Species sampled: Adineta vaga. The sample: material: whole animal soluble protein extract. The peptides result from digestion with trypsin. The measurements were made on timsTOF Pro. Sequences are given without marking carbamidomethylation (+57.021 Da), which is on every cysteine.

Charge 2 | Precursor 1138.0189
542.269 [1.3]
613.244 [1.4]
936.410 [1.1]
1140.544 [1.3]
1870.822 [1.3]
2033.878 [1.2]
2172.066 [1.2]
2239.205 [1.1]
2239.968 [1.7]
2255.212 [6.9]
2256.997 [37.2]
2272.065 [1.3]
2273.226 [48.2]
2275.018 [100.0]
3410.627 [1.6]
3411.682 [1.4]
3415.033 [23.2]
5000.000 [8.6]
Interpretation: QLYHYFDYNAWNEELNR
Conf.: 60%
Alternative assignments: none found
Precursor neutral mass: 2274.023 Da
Peak annotations: [(542.269, "b4"), (1870.822, "y14"), (2033.878, "y15"), (2275.018, "precursor")]